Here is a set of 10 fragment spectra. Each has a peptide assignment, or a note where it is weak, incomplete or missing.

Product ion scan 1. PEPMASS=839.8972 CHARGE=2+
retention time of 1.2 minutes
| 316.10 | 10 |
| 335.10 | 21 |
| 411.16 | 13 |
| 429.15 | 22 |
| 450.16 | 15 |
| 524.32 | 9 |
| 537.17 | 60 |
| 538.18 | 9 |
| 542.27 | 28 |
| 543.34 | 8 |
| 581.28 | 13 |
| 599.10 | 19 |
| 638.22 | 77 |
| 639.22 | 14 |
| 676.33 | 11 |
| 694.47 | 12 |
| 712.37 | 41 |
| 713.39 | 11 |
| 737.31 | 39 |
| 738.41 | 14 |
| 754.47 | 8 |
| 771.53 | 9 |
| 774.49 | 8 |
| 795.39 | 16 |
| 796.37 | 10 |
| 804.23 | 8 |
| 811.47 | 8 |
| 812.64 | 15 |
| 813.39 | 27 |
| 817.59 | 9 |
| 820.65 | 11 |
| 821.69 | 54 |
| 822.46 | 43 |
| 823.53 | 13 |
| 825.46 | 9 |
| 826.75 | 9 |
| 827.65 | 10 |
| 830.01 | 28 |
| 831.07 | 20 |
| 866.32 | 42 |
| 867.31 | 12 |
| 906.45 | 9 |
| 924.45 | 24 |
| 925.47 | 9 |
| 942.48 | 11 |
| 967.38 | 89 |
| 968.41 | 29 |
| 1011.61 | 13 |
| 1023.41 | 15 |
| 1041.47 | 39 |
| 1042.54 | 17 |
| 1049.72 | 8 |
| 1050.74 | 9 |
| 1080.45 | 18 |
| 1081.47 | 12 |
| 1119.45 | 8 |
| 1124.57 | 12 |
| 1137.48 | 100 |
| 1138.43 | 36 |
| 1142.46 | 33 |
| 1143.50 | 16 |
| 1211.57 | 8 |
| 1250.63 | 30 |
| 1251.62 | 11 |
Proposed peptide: [Acetyl]-ESGLLGLTEVTSDC[Carbamidomethyl]R, likely
Peak labels:
y10 1137.48
y8 967.38
y5 638.22
y4 537.17
y7 866.32
b7 712.37
y6 737.31
b10 1041.47
y10 isotope 1138.43
b11 1142.46
y11 1250.63
y8 isotope 968.41
b5 542.27
b8 813.39
b9-H2O 924.45
b4 429.15
y2 335.10
y9 1080.45
b10 isotope 1042.54
b11 isotope 1143.50
b8-H2O 795.39
b10-H2O 1023.41
y3 450.16
y6 isotope 738.41
y5 isotope 639.22
b6-H2O 581.28
b4-H2O 411.16
b11-H2O 1124.57
y9 isotope 1081.47
y7 isotope 867.31
b7 isotope 713.39
b9 942.48
y11 isotope 1251.62
b8-H2O isotope 796.37
b3 316.10
b5-H2O 524.32
y4 isotope 538.18
b9-H2O isotope 925.47
b12-H2O 1211.57
y10-H2O 1119.45
y14++ 754.47
b5 isotope 543.34

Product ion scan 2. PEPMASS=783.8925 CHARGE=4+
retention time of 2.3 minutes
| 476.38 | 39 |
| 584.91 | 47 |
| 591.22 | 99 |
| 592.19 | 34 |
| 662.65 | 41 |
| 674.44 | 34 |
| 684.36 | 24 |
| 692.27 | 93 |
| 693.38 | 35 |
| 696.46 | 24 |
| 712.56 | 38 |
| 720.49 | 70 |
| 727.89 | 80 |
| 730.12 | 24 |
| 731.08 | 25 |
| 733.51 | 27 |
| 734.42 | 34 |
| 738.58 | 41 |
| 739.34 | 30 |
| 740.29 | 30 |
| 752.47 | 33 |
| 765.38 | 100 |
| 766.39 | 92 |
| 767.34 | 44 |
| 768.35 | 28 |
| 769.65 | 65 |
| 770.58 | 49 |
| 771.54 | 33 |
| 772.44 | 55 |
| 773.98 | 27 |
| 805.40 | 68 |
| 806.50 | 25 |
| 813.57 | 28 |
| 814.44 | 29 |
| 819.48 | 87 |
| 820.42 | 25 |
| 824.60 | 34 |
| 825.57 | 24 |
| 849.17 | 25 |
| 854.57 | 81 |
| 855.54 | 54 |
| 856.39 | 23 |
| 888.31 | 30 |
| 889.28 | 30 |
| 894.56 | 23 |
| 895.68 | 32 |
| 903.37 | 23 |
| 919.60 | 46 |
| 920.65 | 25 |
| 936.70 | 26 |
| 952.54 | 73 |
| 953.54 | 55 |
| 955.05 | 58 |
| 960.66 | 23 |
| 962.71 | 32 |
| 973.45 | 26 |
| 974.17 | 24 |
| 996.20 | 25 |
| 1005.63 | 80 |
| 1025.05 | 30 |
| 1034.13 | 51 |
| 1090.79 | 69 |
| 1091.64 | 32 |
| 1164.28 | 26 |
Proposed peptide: DPANLKWDEVGVDVVAEATGLFLTDETAR selected as M+1, toss-up / DPANLKWDEVGVDVVAEATGIFLTDETAR selected as M+1, toss-up
The sequence fits with Ile and with Leu.
Peak labels (first sequence):
y5 591.22
y6 692.27
b15++ 819.48
b19++ 1005.63
y8 952.54
b13++ 720.49
b21++ 1090.79
y7 805.40
b18++ 955.05
y8 isotope 953.54
b20++ 1034.13
b10++ 584.91
b17++ 919.60
y4 476.38
y6 isotope 693.38
y5 isotope 592.19
b22++ 1164.28
y7 isotope 806.50

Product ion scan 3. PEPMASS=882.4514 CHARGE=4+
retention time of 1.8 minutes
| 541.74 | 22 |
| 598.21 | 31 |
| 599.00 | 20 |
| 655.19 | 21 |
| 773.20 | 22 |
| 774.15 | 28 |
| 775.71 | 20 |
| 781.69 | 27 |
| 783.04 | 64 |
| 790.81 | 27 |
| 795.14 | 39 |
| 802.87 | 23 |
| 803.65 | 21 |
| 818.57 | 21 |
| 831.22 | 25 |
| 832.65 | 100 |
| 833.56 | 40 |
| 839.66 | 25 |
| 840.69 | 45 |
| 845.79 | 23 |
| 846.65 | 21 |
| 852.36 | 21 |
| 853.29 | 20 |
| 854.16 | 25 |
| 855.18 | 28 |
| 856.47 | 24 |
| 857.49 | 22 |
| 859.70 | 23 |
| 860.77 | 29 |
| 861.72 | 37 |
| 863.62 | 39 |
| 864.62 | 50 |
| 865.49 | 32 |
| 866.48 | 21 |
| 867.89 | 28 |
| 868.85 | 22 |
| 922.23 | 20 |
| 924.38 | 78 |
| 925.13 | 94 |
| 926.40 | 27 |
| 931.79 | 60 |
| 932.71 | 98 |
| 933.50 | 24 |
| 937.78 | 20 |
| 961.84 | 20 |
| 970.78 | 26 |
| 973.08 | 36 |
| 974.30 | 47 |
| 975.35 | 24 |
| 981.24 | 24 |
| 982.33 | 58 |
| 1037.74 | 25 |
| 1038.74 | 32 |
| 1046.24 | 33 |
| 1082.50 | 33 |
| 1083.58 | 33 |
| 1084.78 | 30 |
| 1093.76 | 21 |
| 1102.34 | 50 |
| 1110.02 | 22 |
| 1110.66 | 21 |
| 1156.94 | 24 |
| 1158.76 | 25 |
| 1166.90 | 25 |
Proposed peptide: ALDHQDVFGVLLQQVGTTGEIH[Oxidation]DYSALITELK, long shot
Peak labels:
b15++ 832.65
y17++ 932.71
b14++ 783.04
y18++ 982.33
b10 1082.50
y19++ 1046.24
b8 926.40
y9 or y19-NH3++ 1037.74
y21++ 1166.90
y8-H2O 856.47
y20++ 1110.02
b10++ 541.74
y18+++ or b12++ 655.19

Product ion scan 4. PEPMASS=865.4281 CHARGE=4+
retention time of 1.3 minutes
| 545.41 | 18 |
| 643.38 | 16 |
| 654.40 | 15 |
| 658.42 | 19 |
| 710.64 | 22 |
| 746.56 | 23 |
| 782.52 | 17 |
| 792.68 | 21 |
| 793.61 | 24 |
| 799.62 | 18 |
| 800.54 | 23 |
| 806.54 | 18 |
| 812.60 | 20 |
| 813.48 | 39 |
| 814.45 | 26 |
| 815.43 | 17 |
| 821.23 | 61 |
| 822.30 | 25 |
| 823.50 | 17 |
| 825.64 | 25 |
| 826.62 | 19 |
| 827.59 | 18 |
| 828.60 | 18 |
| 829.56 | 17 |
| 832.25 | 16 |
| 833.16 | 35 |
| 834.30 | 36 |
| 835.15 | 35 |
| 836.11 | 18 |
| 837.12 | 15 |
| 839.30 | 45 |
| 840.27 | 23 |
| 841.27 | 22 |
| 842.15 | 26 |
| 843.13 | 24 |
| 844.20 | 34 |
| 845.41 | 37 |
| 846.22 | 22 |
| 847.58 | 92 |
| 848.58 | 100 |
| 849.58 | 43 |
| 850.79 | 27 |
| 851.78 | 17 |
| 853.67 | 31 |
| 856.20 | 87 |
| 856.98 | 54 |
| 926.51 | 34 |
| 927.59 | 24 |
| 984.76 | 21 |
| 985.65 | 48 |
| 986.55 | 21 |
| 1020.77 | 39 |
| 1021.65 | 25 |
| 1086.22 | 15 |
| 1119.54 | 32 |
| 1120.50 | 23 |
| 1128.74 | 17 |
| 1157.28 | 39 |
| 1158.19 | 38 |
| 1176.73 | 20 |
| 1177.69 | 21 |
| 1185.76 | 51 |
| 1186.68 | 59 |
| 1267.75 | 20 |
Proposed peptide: AANKFPAIIYGGSEAPIAIELDHDQVM[Oxidation]NMQAK, long shot / AANKFPAIIYGGSEAPIAIELDHDQVMNM[Oxidation]QAK, long shot / AANKFPAIIYGGSEAPIAIELDH[Oxidation]DQVMNMQAK, long shot
These differ only in where the modification sits.
Peak labels (first sequence):
y22++ 1185.76
b8 813.48
y18++ 1020.77
y21++ 1157.28
y23+++ 845.41
b9 926.51
b8 isotope 814.45
b17-H2O++ 842.15
b9 isotope 927.59
b14++ 710.64
b10++ 545.41
y20++ or b11-H2O 1128.74

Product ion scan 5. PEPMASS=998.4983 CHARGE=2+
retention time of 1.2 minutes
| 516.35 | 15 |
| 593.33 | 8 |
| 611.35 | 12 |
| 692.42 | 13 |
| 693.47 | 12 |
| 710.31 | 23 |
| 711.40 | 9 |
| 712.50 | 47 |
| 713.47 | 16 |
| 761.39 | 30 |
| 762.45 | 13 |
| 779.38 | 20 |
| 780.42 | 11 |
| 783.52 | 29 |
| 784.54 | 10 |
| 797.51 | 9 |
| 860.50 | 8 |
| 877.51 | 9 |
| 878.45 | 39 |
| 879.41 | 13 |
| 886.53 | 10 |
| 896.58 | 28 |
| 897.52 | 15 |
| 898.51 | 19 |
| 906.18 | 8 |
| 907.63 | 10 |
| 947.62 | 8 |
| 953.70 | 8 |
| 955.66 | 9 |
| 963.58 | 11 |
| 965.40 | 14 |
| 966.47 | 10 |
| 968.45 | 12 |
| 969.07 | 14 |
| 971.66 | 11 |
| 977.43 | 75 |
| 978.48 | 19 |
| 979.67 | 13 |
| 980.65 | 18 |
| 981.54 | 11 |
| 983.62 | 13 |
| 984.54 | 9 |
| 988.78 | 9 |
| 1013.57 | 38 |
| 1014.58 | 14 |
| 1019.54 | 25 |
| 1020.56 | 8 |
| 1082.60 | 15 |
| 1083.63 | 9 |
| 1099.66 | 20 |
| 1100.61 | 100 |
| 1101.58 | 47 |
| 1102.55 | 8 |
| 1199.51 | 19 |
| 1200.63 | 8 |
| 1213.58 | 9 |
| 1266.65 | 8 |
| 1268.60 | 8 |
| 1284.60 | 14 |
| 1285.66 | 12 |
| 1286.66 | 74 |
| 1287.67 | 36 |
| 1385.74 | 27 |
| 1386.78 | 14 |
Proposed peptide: YFQTAVSVSN[Deamidated]DAPVLLDR, near certain
Peak labels:
y10 1100.61
y12 1286.66
y10 isotope 1101.58
y6 712.50
b8-H2O 878.45
y9 1013.57
y12 isotope 1287.67
y7 783.52
b8 896.58
y13 1385.74
b6 710.31
b7-H2O 779.38
y11 1199.51
y8 898.51
y6 isotope 713.47
b8 isotope 897.52
y10-H2O 1082.60
y4 516.35
y13 isotope 1386.78
b12 1284.60
y9 isotope 1014.58
b6-H2O 692.42
b9 983.62
b5 611.35
b12 isotope 1285.66
y7 isotope 784.54
b6 isotope 711.40
b9 isotope 984.54
b11 1213.58
b7 797.51
y10-H2O isotope 1083.63
y11 isotope 1200.63
b5-H2O 593.33
y12-H2O 1268.60
b12-H2O 1266.65

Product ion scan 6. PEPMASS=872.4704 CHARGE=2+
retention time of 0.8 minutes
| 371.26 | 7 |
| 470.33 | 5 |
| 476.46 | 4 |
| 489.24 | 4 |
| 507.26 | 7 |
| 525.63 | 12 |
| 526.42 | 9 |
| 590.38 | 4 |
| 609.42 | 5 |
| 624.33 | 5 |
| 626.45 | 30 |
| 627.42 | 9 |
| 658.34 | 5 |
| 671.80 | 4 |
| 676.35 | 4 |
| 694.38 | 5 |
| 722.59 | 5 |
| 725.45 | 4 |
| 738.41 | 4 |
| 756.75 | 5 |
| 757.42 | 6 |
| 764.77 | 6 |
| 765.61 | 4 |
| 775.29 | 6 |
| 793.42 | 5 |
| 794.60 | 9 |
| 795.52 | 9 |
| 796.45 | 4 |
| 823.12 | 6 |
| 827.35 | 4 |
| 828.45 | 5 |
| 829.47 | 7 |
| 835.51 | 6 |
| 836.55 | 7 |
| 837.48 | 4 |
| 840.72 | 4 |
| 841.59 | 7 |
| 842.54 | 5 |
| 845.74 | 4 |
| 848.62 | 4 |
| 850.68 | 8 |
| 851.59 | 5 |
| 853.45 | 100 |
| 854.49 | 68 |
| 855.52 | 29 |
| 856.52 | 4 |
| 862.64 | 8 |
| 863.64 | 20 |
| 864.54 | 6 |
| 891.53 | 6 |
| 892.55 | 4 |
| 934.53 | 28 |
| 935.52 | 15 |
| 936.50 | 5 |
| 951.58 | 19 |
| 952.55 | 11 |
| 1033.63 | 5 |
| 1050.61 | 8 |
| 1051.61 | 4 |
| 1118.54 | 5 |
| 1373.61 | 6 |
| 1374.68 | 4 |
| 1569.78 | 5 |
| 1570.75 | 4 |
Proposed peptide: VGGSTYQ[Deamidated]VPVEVRPVR, near certain
Peak labels:
y5 626.45
y8-NH3 934.53
prec-H2O++ 863.64
y8 951.58
y8-NH3 isotope 935.52
y9++ 525.63
y8 isotope 952.55
y14++ 794.60
y5 isotope 627.42
y9 1050.61
y3 371.26
y7-H2O 836.55
b8-H2O 775.29
y15++ 823.12
b13 1373.61
y12++ 722.59
y9-NH3 1033.63
b15 1569.78
b8 793.42
b11 1118.54
y5-NH3 609.42
b7 694.38
y9 isotope 1051.61
y8++ 476.46
b7-H2O 676.35
y10++ 590.38
b13 isotope 1374.68
y6-NH3 738.41

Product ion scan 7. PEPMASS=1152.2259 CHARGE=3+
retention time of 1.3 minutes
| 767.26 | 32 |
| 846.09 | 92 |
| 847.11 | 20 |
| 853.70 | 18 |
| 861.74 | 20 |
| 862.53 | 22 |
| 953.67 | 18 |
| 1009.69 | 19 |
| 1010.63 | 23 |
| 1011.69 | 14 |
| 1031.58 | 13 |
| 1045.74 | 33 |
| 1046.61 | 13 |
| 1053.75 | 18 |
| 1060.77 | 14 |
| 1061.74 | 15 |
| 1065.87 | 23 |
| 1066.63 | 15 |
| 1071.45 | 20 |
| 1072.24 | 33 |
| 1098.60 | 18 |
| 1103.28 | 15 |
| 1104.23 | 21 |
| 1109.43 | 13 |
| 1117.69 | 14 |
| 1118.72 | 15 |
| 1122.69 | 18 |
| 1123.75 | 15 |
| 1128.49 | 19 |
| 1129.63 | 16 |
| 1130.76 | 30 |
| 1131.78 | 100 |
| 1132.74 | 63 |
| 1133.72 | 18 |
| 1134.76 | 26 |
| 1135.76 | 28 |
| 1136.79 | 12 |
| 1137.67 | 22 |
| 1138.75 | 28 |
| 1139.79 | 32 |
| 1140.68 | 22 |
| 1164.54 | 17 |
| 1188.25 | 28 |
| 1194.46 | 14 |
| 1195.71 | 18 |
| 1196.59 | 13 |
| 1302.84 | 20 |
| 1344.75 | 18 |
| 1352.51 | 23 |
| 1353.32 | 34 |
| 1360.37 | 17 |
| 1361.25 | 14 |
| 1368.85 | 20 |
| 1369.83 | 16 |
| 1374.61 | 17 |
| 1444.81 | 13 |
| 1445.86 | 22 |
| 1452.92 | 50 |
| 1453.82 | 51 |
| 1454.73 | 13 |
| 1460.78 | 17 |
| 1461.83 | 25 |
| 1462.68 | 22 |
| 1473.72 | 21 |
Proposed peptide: unknown

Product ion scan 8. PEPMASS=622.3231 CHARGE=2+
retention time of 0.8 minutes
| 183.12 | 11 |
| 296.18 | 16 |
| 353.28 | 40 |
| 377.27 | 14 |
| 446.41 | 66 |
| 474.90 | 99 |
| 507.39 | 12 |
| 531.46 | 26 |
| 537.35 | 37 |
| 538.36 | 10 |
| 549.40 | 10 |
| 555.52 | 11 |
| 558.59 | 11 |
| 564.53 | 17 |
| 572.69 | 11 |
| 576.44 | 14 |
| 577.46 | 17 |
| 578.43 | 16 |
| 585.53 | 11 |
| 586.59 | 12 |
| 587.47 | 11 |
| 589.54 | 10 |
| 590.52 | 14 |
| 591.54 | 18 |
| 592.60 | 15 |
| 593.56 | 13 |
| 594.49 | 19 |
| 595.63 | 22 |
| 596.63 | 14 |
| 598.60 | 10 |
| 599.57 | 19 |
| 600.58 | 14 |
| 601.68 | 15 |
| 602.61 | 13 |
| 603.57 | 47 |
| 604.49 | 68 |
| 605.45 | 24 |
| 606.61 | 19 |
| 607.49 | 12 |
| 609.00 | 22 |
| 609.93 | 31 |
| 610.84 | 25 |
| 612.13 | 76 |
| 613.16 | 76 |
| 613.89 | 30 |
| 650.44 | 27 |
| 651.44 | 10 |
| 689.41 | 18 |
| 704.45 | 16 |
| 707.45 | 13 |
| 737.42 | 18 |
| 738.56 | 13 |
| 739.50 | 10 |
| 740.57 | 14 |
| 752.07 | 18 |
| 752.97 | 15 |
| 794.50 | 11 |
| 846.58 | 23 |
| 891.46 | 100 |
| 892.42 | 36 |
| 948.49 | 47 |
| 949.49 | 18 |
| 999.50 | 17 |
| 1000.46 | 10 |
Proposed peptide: [Delta:H(2)C(2)]-VGIGPGSIC[Carbamidomethyl]TTR, likely
Peak labels:
y8 891.46
y9++ 474.90
y8++ 446.41
y9 948.49
b4 353.28
y4 537.35
y8 isotope 892.42
y5 650.44
y10++ 531.46
b7 594.49
b8-H2O 689.41
y9 isotope 949.49
y6 737.42
b3 296.18
b7-H2O 576.44
y3 377.27
b8 707.45
b6 507.39
b2 183.12
y7 794.50
y4 isotope 538.36
y5 isotope 651.44

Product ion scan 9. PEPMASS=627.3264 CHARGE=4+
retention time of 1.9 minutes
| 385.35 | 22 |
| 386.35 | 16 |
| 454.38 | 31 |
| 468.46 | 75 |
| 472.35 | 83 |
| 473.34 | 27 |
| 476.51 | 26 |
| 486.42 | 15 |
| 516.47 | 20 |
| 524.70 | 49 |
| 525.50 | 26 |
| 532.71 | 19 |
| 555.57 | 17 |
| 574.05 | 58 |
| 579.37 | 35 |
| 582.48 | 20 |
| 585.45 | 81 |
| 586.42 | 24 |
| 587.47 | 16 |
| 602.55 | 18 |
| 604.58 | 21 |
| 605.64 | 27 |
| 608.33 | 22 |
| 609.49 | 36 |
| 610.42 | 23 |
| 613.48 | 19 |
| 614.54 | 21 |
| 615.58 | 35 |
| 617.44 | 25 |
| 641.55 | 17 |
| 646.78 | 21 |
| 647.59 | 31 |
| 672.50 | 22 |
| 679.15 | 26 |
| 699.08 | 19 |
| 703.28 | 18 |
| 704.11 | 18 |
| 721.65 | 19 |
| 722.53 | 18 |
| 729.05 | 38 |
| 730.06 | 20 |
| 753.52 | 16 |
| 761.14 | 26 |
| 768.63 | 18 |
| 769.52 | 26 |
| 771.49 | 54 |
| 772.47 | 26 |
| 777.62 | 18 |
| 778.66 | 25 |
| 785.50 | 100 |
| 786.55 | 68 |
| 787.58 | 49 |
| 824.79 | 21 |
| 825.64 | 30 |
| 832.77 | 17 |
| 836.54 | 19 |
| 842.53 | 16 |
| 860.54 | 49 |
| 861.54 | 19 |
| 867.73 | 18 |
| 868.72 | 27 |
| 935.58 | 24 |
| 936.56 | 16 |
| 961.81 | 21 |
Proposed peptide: no reliable match

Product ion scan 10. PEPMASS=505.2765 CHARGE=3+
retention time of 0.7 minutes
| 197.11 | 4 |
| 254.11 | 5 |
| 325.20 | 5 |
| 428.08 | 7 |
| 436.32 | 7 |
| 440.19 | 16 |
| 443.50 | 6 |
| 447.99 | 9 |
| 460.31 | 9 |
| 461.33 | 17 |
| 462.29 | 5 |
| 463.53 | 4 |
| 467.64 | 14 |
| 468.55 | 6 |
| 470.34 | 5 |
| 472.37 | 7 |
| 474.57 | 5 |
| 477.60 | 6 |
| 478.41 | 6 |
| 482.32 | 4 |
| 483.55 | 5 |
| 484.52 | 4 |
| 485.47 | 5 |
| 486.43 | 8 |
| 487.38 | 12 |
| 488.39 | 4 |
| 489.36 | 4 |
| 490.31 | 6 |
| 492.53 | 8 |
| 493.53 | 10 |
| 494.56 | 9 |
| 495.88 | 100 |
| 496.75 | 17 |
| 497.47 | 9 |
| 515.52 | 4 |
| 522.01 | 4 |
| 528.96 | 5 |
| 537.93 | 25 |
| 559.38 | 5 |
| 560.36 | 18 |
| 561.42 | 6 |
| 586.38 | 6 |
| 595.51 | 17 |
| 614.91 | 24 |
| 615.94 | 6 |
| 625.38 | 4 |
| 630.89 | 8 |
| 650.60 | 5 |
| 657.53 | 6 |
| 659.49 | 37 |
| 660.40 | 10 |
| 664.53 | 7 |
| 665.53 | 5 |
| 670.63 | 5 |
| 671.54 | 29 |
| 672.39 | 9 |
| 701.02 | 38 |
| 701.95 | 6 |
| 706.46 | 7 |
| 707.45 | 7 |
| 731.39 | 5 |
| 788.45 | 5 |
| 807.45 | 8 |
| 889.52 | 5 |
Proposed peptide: [Delta:H(2)C(2)]-LGGADGKTEVVSIGGK, toss-up
Peak labels:
y7 659.49
y11++ 537.93
y6 560.36
y12++ 595.51
y5 461.33
b5 440.19
y7 isotope 660.40
b6 497.47
y13++ 630.89
y6 isotope 561.42
b3 254.11
y5 isotope 462.29
y9 889.52
y8 788.45
b4 325.20
b7 625.38
b2 197.11

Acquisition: The study profiles the proteome of Salmonella enterica serovar Typhimurium cells infected with the giant phage SPN3US. It compares them with an uninfected culture at 20 minutes post infection. Each sample's gel lane was cut into six slices that were analysed separately. Digestion enzyme: trypsin. The measurements were made on LTQ Orbitrap Velos. Fragment m/z values are accurate only to about 0.5.